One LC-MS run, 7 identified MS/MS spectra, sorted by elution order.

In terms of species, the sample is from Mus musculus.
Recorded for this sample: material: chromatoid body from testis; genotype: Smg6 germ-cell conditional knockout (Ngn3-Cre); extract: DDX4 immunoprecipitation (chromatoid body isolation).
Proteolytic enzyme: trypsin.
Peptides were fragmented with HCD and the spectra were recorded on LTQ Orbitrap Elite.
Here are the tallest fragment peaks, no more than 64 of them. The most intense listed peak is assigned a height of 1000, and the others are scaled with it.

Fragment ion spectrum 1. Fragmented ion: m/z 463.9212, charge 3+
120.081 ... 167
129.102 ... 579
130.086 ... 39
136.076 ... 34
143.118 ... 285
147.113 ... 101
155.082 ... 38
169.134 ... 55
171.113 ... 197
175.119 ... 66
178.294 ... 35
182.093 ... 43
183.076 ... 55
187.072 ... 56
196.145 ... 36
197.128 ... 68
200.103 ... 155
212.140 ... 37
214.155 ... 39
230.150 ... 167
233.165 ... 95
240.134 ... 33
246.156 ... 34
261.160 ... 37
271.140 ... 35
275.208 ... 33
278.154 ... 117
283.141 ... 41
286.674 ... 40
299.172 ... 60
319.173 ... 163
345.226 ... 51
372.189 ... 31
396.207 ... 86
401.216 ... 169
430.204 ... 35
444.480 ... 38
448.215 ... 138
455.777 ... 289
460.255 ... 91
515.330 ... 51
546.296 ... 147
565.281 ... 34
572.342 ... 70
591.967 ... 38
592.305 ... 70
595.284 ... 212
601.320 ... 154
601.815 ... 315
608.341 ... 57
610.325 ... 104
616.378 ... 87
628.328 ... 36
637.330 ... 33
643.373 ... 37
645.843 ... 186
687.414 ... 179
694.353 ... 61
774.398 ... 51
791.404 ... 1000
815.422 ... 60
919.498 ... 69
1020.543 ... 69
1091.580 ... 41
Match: AGAAAPTPPAPELAR
Certainty: good, 90%
Competing matches: none found
Chemical formula: C61H100N18O19
Monoisotopic mass: 1388.7412 Da
Peak identities: [(200.103, "b3"), (175.119, "y1"), (182.093, "b3-18"), (271.140, "b4"), (246.156, "y2"), (637.330, "b8")]

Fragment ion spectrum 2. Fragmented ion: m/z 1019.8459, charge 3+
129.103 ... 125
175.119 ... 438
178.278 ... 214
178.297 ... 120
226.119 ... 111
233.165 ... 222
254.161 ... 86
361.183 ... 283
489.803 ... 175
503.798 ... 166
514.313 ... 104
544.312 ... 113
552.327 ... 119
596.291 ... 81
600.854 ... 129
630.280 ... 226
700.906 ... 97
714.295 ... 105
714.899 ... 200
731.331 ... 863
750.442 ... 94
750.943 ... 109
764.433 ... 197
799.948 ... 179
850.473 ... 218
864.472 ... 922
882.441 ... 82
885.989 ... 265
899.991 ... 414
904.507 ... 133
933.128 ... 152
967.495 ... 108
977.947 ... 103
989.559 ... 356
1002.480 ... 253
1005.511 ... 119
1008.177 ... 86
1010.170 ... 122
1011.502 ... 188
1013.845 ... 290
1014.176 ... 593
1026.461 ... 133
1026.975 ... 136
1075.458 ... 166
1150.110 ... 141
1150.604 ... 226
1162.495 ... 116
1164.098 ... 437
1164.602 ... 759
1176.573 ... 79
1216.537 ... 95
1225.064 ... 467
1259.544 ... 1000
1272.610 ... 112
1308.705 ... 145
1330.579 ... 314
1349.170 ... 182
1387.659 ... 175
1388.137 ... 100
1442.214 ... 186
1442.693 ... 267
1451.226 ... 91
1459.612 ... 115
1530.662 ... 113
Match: FIPRPRPAAPPPMVAEAPSGGTEPGSEGER
Certainty: good, 90%
Competing matches: none found
Chemical formula: C133H209N39O42S
Monoisotopic mass: 3056.5138 Da
Peak identities: [(1259.544, "y13"), (864.472, "b16(2+)"), (731.331, "y7"), (1164.602, "b23(2+) iso1"), (1014.176, "p-17(3+)"), (175.119, "y1"), (1164.098, "b23(2+)"), (899.991, "b17(2+)"), (989.559, "b9-17"), (1330.579, "y14"), (1013.845, "p-18(3+)"), (361.183, "y3"), (630.280, "y13(2+)"), (233.165, "a2"), (714.899, "b13(2+)"), (764.433, "b14(2+)"), (1442.214, "b29(2+)"), (1349.170, "b27(2+)"), (799.948, "b15(2+)"), (1075.458, "y11"), (503.798, "b9(2+)"), (933.128, "y28(3+)"), (1026.461, "y21(2+)"), (600.854, "b11(2+)"), (552.327, "b10(2+)"), (1162.495, "y12"), (1459.612, "y15"), (1530.662, "y16"), (1272.610, "y26(2+)"), (714.295, "y7-17"), (514.313, "b4"), (977.947, "y20(2+)"), (750.442, "b6-17"), (254.161, "int PR")]

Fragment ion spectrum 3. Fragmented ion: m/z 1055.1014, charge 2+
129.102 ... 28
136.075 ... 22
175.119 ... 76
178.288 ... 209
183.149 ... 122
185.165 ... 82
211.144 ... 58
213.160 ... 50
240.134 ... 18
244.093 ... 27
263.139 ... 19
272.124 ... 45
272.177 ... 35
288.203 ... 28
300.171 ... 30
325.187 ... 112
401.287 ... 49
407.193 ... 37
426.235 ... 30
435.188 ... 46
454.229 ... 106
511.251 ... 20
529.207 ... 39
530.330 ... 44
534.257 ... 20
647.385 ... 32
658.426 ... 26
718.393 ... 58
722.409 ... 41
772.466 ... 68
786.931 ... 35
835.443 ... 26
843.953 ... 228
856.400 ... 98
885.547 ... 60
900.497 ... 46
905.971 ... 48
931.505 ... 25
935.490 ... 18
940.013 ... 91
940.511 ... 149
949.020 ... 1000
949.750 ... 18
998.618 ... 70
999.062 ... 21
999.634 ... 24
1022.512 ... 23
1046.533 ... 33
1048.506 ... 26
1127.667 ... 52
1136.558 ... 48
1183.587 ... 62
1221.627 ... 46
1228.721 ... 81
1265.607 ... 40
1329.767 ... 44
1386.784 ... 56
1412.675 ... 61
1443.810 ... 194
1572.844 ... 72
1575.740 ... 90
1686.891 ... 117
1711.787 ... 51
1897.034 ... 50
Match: LVPINEGGTTELLNKEILR
Certainty: firm, 99%
Competing matches: none found
Chemical formula: C93H161N25O30
Monoisotopic mass: 2108.1841 Da
Peak identities: [(949.020, "y17(2+)"), (843.953, "y15(2+)"), (1443.810, "y13"), (940.511, "y17-17(2+)"), (183.149, "int PI-28"), (1686.891, "y15"), (325.187, "int PIN"), (454.229, "int PINE"), (940.013, "y17-18(2+)"), (185.165, "a2"), (1228.721, "y10"), (175.119, "y1"), (1572.844, "y14"), (998.618, "y8"), (772.466, "y6"), (885.547, "y7"), (211.144, "int PI"), (1386.784, "y12"), (1127.667, "y9"), (1897.034, "y17"), (213.160, "b2"), (401.287, "y3"), (900.497, "y16(2+)"), (530.330, "y4"), (1329.767, "y11"), (722.409, "y13(2+)"), (786.931, "y14(2+)"), (288.203, "y2"), (244.093, "int NE"), (835.443, "y15-17(2+)"), (658.426, "y5"), (511.251, "int PINEG")]

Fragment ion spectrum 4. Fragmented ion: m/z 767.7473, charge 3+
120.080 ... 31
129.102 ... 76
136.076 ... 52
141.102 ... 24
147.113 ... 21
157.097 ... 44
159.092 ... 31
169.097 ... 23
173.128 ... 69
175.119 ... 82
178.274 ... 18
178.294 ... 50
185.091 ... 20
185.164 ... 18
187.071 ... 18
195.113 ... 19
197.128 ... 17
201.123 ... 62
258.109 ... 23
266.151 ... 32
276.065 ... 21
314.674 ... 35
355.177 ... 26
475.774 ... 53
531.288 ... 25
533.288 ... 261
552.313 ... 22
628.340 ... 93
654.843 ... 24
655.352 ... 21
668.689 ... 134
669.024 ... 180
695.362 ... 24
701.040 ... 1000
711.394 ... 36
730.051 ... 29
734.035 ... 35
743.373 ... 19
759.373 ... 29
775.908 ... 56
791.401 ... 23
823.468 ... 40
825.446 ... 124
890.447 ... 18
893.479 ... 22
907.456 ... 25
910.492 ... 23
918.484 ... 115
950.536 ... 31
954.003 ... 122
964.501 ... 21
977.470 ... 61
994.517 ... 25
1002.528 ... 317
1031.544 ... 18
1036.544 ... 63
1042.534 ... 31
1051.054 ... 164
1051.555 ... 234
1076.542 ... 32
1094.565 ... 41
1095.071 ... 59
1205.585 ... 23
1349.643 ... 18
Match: ISPPAWVELKDDRIETYIR
Certainty: firm, 99%
Competing matches: none found
Chemical formula: C105H165N27O31
Monoisotopic mass: 2300.2165 Da
Peak identities: [(701.040, "y17(3+)"), (1002.528, "y16(2+)"), (533.288, "y8(2+)"), (1051.555, "y17(2+) iso1"), (669.024, "y16(3+) iso1"), (1051.054, "y17(2+)"), (668.689, "y16(3+)"), (825.446, "y13(2+)"), (954.003, "y15(2+)"), (918.484, "y14(2+)"), (175.119, "y1"), (173.128, "a2"), (201.123, "b2"), (1095.071, "y18(2+) iso1"), (775.908, "y12(2+)"), (475.774, "y7(2+)"), (136.076, "imm. Y"), (1094.565, "y18(2+)"), (711.394, "y11(2+)"), (266.151, "int PPA"), (1042.534, "y17-17(2+)"), (159.092, "imm. W"), (950.536, "y7"), (730.051, "y18(3+)"), (355.177, "int PAW"), (654.843, "y10(2+)"), (552.313, "y4")]
Likely interfering peptide: ADGSEVSFLEYYR (2+, m/z 768.35): b2 187.071, y5 743.373, y7 977.470, y8 1076.542, y9 1205.585

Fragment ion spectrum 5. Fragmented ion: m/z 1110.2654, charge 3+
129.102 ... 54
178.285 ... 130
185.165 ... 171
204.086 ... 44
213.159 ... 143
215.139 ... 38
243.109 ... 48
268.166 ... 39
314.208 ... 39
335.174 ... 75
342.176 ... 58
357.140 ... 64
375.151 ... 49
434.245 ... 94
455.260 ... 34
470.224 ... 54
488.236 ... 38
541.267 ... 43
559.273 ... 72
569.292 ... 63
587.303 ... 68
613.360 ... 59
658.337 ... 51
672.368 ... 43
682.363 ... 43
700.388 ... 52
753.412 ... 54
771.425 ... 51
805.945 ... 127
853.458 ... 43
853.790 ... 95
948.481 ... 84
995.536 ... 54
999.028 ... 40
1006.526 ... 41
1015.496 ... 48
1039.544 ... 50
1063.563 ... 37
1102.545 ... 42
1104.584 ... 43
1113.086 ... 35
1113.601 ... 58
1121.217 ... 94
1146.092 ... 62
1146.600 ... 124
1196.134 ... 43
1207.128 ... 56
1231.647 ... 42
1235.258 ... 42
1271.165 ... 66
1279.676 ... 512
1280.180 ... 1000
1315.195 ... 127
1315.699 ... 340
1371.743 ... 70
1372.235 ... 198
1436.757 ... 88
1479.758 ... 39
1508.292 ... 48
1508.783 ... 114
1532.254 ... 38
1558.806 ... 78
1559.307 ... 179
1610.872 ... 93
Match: VLTGSELAPAVFFKEEPPRPLQNNFIVGMK
Certainty: good, 90%
Competing matches: none found
Chemical formula: C154H242N38O42S
Monoisotopic mass: 3327.7690 Da
Peak identities: [(1280.180, "y22(2+) iso1"), (1279.676, "y22(2+)"), (1315.699, "y23(2+) iso1"), (1372.235, "y24(2+) iso1"), (1559.307, "y28(2+) iso1"), (185.165, "a2"), (213.159, "b2"), (805.945, "y14(2+)"), (1315.195, "y23(2+)"), (1146.600, "y10-17"), (1508.783, "y27(2+) iso1"), (434.245, "y4"), (1610.872, "y14"), (948.481, "b18-17(2+)"), (1558.806, "y28(2+)"), (335.174, "y3"), (1371.743, "y24(2+)"), (587.303, "b6"), (1271.165, "y22-17(2+)"), (569.292, "b6-18"), (1146.092, "y19(2+)"), (753.412, "b8-18"), (129.102, "y1-18"), (700.388, "b7"), (771.425, "b8"), (1039.544, "y28(3+)"), (375.151, "int TGSE"), (1508.292, "y27(2+)"), (1104.584, "p-17(3+)"), (999.028, "y17(2+)"), (314.208, "b3"), (268.166, "int PAV"), (1479.758, "y26(2+)"), (1063.563, "y18-18(2+)")]

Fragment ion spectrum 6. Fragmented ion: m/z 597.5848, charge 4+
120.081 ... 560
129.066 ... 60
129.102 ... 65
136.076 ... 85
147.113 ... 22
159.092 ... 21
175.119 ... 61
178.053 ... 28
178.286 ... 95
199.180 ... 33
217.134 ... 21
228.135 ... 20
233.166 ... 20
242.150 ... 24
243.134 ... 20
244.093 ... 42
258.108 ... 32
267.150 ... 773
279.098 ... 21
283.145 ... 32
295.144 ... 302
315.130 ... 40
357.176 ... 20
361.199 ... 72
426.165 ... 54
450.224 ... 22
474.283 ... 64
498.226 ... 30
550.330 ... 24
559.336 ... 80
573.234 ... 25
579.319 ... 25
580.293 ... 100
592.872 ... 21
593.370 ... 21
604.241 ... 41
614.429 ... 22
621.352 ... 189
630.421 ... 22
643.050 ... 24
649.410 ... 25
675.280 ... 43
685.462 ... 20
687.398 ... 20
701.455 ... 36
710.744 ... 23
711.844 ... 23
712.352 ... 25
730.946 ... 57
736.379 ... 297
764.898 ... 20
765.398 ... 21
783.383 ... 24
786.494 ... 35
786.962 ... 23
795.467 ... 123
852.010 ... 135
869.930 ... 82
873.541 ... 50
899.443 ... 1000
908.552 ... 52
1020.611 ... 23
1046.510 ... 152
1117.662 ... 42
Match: GAEADQIIEYLKQQVALLKEK
Certainty: good, 90%
Competing matches: none found
Chemical formula: C107H179N27O34
Monoisotopic mass: 2386.3108 Da
Peak identities: [(852.010, "y14(2+)"), (795.467, "y13(2+)"), (136.076, "imm. Y"), (129.102, "y1-18"), (129.066, "b2"), (730.946, "y12(2+)"), (426.165, "b5-18"), (908.552, "y15(2+)"), (701.455, "y6"), (258.108, "b3"), (649.410, "y11(2+)"), (710.744, "y18(3+)"), (630.421, "y5"), (147.113, "y1"), (593.370, "y10(2+) iso1"), (592.872, "y10(2+)")]
Likely interfering peptide: FFYDFLWR (2+, m/z 597.29): y1 175.119, b2 295.144, y2 361.199, y3 474.283, b4 573.234, y4 621.352, y5 736.379, y6 899.443, y7 1046.510

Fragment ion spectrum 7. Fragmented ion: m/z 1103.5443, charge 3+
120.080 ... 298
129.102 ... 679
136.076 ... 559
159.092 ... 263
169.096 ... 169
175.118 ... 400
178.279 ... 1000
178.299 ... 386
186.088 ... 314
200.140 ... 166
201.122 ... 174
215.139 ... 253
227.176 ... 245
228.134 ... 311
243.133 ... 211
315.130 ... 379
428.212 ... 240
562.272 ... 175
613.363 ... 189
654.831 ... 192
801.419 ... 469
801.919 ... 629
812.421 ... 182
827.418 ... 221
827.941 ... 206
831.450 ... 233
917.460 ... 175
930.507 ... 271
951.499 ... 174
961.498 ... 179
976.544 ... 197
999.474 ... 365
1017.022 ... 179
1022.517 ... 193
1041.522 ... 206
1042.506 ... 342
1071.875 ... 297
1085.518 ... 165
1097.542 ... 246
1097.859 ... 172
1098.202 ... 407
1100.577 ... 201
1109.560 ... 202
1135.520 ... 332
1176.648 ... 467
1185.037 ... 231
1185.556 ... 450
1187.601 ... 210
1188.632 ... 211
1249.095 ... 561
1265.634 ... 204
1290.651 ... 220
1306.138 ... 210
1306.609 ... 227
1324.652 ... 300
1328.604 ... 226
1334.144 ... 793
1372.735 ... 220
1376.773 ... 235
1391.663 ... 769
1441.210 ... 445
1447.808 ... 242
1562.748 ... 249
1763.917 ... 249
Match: GQELVDGLKVC[+57.0215]LQAALRAWSGC[+57.0215]NEYMPSR
Certainty: good, 90%
Competing matches: none found
Chemical formula: C141H226N42O44S3
Monoisotopic mass: 3307.5900 Da
Peak identities: [(1334.144, "y23(2+)"), (1391.663, "y24(2+)"), (1249.095, "y21(2+)"), (136.076, "imm. Y"), (1441.210, "y25(2+)"), (1098.202, "p-17(3+) iso1"), (175.118, "y1"), (315.130, "b3"), (1135.520, "y19(2+)"), (186.088, "b2"), (159.092, "imm. W"), (1097.542, "p-18(3+)"), (428.212, "b4"), (1185.037, "y20(2+)"), (812.421, "b8"), (1097.859, "p-17(3+)")]